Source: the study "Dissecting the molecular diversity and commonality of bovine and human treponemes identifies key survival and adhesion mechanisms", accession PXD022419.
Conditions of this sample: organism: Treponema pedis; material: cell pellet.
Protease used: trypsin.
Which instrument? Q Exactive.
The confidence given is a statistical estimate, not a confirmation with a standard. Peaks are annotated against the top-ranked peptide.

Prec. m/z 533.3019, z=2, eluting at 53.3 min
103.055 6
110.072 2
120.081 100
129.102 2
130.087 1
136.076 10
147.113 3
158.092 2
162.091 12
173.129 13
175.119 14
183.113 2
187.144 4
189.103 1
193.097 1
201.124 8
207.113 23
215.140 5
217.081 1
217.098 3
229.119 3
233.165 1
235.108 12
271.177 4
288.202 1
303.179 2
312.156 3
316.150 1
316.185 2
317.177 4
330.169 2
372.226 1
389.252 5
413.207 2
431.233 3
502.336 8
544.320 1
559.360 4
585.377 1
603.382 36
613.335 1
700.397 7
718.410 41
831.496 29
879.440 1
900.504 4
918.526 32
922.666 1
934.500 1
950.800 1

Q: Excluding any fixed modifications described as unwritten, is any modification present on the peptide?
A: No.

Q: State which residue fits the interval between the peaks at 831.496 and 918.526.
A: It works out to 87.030, which fits serine (S) (residue mass 87.032).

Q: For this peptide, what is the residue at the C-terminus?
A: Arginine, i.e. R.

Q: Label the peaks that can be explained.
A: 120.08 imm. F | 718.41 y6 | 603.38 y5 | 918.53 y8 | 831.50 y7 | 207.11 a2 | 175.12 y1 | 173.13 internal SL-CO | 235.11 b2 | 201.12 internal SL | 502.34 y4 | 700.40 y6-H2O | 215.14 internal TL | 389.25 y3 | 187.14 internal TL-CO | 271.18 y2-NH3 | 217.10 b2-H2O | 312.16 internal LDT-H2O | 229.12 internal LD | 158.09 y1-NH3 | 183.11 internal SL-H2O | 330.17 internal LDT | 316.19 internal TLT | 372.23 y3-NH3 | 217.08 internal DT | 316.15 internal SLD | 288.20 y2 | 585.38 y5-H2O

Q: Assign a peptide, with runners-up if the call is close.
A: FSLDTLTIR (0.99)

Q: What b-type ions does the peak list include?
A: b2.